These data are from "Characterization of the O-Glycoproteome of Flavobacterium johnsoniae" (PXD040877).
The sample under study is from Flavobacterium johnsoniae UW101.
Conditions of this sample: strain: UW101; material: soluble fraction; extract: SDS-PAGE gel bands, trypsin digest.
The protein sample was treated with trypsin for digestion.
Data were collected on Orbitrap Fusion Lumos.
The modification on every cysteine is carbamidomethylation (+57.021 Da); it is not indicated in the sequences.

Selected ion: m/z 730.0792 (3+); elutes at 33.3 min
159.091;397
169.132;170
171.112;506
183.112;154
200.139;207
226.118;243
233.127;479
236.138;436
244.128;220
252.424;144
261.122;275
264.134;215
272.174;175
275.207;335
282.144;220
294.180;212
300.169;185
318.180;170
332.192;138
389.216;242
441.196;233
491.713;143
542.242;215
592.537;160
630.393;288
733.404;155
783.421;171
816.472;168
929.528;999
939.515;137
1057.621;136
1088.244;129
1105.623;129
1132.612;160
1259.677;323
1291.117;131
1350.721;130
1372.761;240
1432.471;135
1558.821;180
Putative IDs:
1. KALFGIWLSDKPVDETLKK	90%
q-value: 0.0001
Protein match: Chalcone isomerase domain-containing protein (Fjoh_0456, A5FMS3)
Organism: Flavobacterium johnsoniae
Observed mass: 2187.216 Da
Residues the ladder does not order: K1-A2, L3-I6, S9-D10, P12-V13, D14-L17
Peak identities:
159.091;397 (imm. W)
169.132;170 (?)
171.112;506 (?)
183.112;154 (b2-NH3)
200.139;207 (b2)
226.118;243 (?)
233.127;479 (?)
236.138;436 (?)
244.128;220 (?)
252.424;144 (?)
261.122;275 (?)
264.134;215 (?)
272.174;175 (?)
275.207;335 (y2)
282.144;220 (?)
294.180;212 (?)
300.169;185 (?)
318.180;170 (internal-LFG)
332.192;138 (?)
389.216;242 (internal-ALFG)
441.196;233 (internal-PVDE)
491.713;143 (?)
542.242;215 (internal-PVDET)
592.537;160 (?)
630.393;288 (b6)
733.404;155 (y6)
783.421;171 (?)
816.472;168 (b7)
929.528;999 (y8)
939.515;137 (?)
1057.621;136 (y9)
1088.244;129 (?)
1105.623;129 (?)
1132.612;160 (?)
1259.677;323 (y11)
1291.117;131 (?)
1350.721;130 (?)
1372.761;240 (y12)
1432.471;135 (?)
1558.821;180 (?)